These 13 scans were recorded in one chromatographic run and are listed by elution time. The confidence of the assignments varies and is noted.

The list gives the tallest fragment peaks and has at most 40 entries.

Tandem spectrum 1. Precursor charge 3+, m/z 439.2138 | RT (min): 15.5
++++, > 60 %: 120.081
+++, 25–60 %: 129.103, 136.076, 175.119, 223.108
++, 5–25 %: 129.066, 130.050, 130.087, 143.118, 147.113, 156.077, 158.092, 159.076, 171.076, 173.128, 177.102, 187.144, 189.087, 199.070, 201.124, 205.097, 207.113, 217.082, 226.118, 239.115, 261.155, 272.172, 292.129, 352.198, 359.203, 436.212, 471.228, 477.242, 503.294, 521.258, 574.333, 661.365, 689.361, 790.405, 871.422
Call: AGFSYTDANKNK (confidence 0.99)
Assigned peaks:
| m/z | ion |
|---|---|
| 120.081 | Imm-F |
| 129.066 | b2 |
| 129.103 | y1-H2O |
| 130.087 | y1-NH3 |
| 136.076 | Imm-Y |
| 147.113 | y1 |
| 177.102 | int. GF-CO |
| 189.087 | int. TD-CO |
| 199.070 | int. TD-H2O |
| 205.097 | int. GF |
| 217.082 | int. TD |
| 261.155 | y2 |
| 292.129 | int. GFS |
| 477.242 | y8²⁺ |
| 503.294 | y4 |
| 574.333 | y5 |
| 689.361 | y6 |
| 790.405 | y7 |

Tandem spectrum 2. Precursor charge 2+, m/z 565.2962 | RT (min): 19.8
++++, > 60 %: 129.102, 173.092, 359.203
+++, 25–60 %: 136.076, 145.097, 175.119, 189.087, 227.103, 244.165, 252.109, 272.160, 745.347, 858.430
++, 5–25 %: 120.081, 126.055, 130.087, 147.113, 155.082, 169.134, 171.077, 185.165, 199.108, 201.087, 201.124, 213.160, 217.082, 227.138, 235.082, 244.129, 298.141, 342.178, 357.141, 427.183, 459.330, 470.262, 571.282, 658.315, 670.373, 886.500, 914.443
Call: TAVISSPDPSR (confidence 0.99)
Assigned peaks:
| m/z | ion |
|---|---|
| 145.097 | a2 |
| 155.082 | b2-H2O |
| 173.092 | b2 |
| 175.119 | y1 |
| 185.165 | int. VI-CO |
| 201.124 | int. IS |
| 213.160 | int. VI |
| 244.165 | a3 |
| 272.160 | b3 |
| 342.178 | y3-NH3 |
| 359.203 | y3 |
| 571.282 | y5 |
| 658.315 | y6 |
| 745.347 | y7 |
| 858.430 | y8 |

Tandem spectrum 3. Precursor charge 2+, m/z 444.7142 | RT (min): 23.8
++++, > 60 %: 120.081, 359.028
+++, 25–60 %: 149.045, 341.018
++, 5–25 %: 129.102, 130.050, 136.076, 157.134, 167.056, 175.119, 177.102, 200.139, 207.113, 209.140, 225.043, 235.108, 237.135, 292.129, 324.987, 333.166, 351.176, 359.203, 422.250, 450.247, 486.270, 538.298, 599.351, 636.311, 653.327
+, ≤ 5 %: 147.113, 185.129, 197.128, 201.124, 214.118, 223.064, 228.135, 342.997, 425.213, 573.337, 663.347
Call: HVNVEGFS (confidence 0.90)
Assigned peaks:
| m/z | ion |
|---|---|
| 120.081 | Imm-F |
| 209.140 | a2 |
| 235.108 | y2-H2O |
| 237.135 | b2 |
| 292.129 | y3-H2O |
| 333.166 | b3-H2O |
| 351.176 | b3 |
| 422.250 | a4 |
| 450.247 | b4 |
| 636.311 | b6 |

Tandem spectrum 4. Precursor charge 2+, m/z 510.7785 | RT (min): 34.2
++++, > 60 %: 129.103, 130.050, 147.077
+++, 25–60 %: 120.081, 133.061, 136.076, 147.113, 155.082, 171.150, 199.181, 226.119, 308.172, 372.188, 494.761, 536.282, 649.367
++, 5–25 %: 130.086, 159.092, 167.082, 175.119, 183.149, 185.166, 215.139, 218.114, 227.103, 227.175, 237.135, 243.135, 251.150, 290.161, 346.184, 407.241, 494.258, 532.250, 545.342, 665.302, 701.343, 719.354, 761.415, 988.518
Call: GIHVEIPGAQ (confidence 0.99)
Assigned peaks:
| m/z | ion |
|---|---|
| 130.050 | y1-NH3 |
| 147.077 | y1 |
| 218.114 | y2 |
| 226.119 | int. PGA |
| 290.161 | b3-H2O |
| 308.172 | b3 |
| 372.188 | y4 |
| 407.241 | b4 |
| 536.282 | b5 |
| 649.367 | b6 |

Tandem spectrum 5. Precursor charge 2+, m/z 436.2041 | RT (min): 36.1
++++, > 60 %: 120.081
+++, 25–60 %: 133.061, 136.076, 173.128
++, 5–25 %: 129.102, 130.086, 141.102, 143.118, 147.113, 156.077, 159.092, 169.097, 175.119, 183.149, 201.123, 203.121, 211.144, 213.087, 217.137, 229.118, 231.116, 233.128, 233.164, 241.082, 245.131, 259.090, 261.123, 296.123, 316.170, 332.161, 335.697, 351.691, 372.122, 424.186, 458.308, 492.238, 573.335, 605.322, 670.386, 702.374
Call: MLAPYYN (confidence 0.40)
Assigned peaks:
| m/z | ion |
|---|---|
| 133.061 | y1 |
| 136.076 | Imm-Y |
| 217.137 | a2 |
| 245.131 | b2 |
| 296.123 | y2 |
| 316.170 | b3 |

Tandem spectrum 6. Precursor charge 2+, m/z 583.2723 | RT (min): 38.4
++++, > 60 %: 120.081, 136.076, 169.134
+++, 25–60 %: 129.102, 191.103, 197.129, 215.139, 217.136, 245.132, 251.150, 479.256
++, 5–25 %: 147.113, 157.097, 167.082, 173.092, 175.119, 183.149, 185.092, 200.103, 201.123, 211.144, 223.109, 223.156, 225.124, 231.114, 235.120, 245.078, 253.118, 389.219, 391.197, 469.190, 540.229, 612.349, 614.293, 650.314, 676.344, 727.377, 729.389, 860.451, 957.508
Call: EIEDAAQFATA (confidence 0.60)
Assigned peaks:
| m/z | ion |
|---|---|
| 120.081 | Imm-F |
| 173.092 | y2-H2O |
| 191.103 | y2 |
| 215.139 | a2 |
| 225.124 | b2-H2O |
| 391.197 | y4-H2O |
| 469.190 | b4-H2O |
| 540.229 | b5-H2O |

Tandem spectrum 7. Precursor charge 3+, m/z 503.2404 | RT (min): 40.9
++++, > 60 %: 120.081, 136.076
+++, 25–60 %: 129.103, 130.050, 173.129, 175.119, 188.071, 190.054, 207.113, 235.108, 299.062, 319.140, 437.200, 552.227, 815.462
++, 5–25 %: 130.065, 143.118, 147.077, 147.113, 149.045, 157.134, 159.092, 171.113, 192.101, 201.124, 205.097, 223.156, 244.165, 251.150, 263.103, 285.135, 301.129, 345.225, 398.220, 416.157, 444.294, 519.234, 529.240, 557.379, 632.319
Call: LDYHISVQN(+0.98)MMR (confidence 0.55)
Assigned peaks:
| m/z | ion |
|---|---|
| 136.076 | Imm-Y |
| 175.119 | y1 |
| 201.124 | a2 |
| 416.157 | int. DYH |
| 437.200 | y3 |
| 529.240 | b4 |
| 552.227 | y4 |

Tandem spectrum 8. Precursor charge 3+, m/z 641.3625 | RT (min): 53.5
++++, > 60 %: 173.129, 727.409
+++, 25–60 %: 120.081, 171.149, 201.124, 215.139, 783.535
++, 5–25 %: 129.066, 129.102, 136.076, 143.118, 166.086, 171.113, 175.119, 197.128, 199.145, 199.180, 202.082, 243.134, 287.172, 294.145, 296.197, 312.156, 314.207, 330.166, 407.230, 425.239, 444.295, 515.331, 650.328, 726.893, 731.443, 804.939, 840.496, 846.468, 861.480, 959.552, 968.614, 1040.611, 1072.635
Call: SLIGVEGGHLIDSSLGVLR (confidence 0.99)
Assigned peaks:
| m/z | ion |
|---|---|
| 173.129 | a2 |
| 175.119 | y1 |
| 201.124 | b2 |
| 296.197 | b3-H2O |
| 314.207 | b3 |
| 444.295 | y4 |
| 726.893 | y14²⁺ |
| 731.443 | y7 |
| 804.939 | y16²⁺ |
| 846.468 | y8 |
| 861.480 | y17²⁺ |
| 959.552 | y9 |
| 1072.635 | y10 |

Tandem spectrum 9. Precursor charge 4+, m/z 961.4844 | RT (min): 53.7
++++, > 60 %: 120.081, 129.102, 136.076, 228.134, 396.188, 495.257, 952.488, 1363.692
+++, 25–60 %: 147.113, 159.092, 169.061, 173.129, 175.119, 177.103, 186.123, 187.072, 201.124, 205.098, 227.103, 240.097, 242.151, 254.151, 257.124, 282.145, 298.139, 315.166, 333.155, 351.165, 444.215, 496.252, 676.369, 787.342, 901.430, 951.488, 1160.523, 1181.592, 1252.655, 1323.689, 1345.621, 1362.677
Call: EGLNVSEALQTHTTPEALIQEEQASTIFQSEQGKK picked at isotope +1 (confidence 0.55)
Assigned peaks:
| m/z | ion |
|---|---|
| 120.081 | Imm-F |
| 129.102 | y1-H2O |
| 147.113 | y1 |
| 169.061 | b2-H2O |
| 187.072 | b2 |
| 282.145 | b3-H2O |
| 298.139 | int. PEA |
| 396.188 | b4-H2O |
| 495.257 | b5-H2O |
| 676.369 | y6 |
| 951.488 | y8 |
| 952.488 | y8 M+1 |
| 1181.592 | y32³⁺ |
| 1252.655 | y11 |
| 1323.689 | y12 |
| 1362.677 | b13-H2O |
| 1363.692 | b13-H2O M+1 |

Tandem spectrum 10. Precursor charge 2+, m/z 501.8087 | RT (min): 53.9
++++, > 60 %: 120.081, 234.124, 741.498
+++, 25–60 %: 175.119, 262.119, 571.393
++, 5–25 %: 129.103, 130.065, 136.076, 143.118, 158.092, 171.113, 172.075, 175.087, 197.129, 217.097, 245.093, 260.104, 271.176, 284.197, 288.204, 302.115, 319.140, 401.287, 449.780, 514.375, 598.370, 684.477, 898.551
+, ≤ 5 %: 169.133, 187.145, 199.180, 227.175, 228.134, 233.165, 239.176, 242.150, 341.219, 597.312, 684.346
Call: NFGLGLLLR (confidence 0.99)
Assigned peaks:
| m/z | ion |
|---|---|
| 120.081 | Imm-F |
| 143.118 | int. GL-CO |
| 158.092 | y1-NH3 |
| 171.113 | int. GL |
| 175.119 | y1 |
| 199.180 | int. LL-CO |
| 227.175 | int. LL |
| 228.134 | int. GLG |
| 234.124 | a2 |
| 245.093 | b2-NH3 |
| 262.119 | b2 |
| 271.176 | y2-NH3 |
| 284.197 | int. LGL |
| 288.204 | y2 |
| 302.115 | b3-NH3 |
| 319.140 | b3 |
| 341.219 | int. GLGL |
| 401.287 | y3 |
| 514.375 | y4 |
| 571.393 | y5 |
| 684.477 | y6 |
| 741.498 | y7 |

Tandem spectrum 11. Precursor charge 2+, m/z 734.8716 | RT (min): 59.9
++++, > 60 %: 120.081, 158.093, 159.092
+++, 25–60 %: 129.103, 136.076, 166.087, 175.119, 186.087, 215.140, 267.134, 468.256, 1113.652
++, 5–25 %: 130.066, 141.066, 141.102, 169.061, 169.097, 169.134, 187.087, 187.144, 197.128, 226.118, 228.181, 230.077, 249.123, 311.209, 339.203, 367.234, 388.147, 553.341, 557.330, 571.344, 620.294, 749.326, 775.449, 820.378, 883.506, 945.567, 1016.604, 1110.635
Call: NASDMIDKLTLTF (confidence 0.80)
Assigned peaks:
| m/z | ion |
|---|---|
| 120.081 | Imm-F |
| 158.093 | a2 |
| 166.087 | y1 |
| 169.061 | b2-NH3 |
| 186.087 | b2 |
| 249.123 | y2-H2O |
| 267.134 | y2 |
| 388.147 | b4 |

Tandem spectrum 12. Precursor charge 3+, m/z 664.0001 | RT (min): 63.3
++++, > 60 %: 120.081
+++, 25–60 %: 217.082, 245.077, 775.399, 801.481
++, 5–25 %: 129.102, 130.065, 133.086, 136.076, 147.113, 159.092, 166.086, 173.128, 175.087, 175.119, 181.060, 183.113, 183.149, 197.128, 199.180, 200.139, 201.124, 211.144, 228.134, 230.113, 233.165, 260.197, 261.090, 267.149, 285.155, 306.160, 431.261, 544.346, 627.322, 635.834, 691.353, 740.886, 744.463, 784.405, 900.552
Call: DEMEENLTQVGSILGNLK (confidence 0.90)
Assigned peaks:
| m/z | ion |
|---|---|
| 129.102 | y1-H2O |
| 147.113 | y1 |
| 217.082 | a2 |
| 245.077 | b2 |
| 260.197 | y2 |
| 285.155 | int. QVG |
| 431.261 | y4 |
| 544.346 | y5 |
| 744.463 | y7 |
| 801.481 | y8 |
| 900.552 | y9 |

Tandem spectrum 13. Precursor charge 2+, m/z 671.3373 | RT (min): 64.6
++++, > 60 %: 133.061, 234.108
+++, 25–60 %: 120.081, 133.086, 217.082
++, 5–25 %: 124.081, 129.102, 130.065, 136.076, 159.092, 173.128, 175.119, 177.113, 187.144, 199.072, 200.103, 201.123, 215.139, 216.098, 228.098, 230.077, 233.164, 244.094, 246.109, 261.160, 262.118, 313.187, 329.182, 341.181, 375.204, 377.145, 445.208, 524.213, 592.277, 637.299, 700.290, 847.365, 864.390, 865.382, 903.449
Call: SGTIFDNFLITN (confidence 0.85)
Assigned peaks:
| m/z | ion |
|---|---|
| 120.081 | Imm-F |
| 133.061 | y1 |
| 187.144 | int. TI-CO |
| 215.139 | int. TI |
| 216.098 | y2-H2O |
| 217.082 | y2-NH3 |
| 228.098 | b3-H2O |
| 230.077 | int. DN |
| 233.164 | int. IF-CO |
| 234.108 | y2 |
| 246.109 | b3 |
| 261.160 | int. IF |
| 262.118 | int. NF |
| 329.182 | y3-H2O |
| 341.181 | b4-H2O |
| 375.204 | int. NFL |
| 377.145 | int. FDN |
| 524.213 | int. FDNF |
| 864.390 | b8-H2O |
| 865.382 | b8-NH3 |

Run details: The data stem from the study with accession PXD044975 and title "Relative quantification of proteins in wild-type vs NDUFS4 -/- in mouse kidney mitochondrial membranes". The sample comes from Mus musculus. The study examines how loss of complex I subunit NDUFS4, in a mouse model of Leigh syndrome, affects complex I structure, assembly and function. This dataset gives label-free relative quantification of proteins in kidney mitochondrial membranes from wild-type and ndufs4 knockout littermates, with repeated injections of one sample per genotype. Kidney mitochondrial membranes (20 µg) digested with trypsin in 0.5% deoxycholate for 48 h; deoxycholate removed by ethyl acetate extraction; nano C18 reverse-phase LC, 84 min gradient; Q Exactive Plus, HCD top-10 DDA, label-free. Recorded for this sample: material: kidney mitochondrial membranes; genotype: wild type; health: healthy; time: age 4-5 weeks. Digestion: trypsin. Fragmentation was done with HCD.